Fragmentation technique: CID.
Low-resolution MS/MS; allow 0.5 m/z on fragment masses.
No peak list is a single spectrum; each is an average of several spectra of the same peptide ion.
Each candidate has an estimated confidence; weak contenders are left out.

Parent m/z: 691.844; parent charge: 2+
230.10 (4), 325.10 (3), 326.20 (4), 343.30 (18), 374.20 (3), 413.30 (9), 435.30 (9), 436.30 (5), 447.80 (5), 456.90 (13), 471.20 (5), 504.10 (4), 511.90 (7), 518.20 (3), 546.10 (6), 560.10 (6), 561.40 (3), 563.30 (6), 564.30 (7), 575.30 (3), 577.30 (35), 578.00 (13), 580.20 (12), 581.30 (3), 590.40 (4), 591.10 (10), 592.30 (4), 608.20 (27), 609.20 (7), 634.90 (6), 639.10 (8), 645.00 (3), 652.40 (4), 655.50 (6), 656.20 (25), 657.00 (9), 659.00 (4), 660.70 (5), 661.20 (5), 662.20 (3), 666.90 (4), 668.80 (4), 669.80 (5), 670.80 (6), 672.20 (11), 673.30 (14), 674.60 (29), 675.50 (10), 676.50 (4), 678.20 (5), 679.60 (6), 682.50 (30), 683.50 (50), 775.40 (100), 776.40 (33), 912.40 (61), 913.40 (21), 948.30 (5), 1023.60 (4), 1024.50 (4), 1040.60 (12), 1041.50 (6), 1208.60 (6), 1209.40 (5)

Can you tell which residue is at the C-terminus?
The residue is arginine (R).

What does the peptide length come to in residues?
Residue count: 11.

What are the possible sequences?
1. NDLQHPNEFIR - very high

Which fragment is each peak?
ion	m/z
y6	775.40
y7	912.40
y9++	577.30
y6 13C	776.40
parent-H2O++	682.50
b5	608.20
y7 13C	913.40
b3	343.30
y7++	456.90
a5	580.20
y8	1040.60
b5-NH3	591.10
y3	435.30
b5 13C	609.20
y4	564.30
b10	1208.60
y8 13C	1041.50
y10++	634.90
b10 13C	1209.40
b4	471.20
b8	948.30
b2	230.10
b5-H2O	590.40
b3-NH3	326.20
y8-NH3	1023.60
b3-H2O	325.10

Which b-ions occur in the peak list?
b2, b3, b4, b5, b8 and b10.

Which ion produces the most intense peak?
Assignment for m/z 775.40: y6, i.e. the last 6 residues (PNEFIR), charge 1+.

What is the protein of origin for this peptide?
Coatomer subunit beta (sec26, Q9UUF7), residues 101 to 111.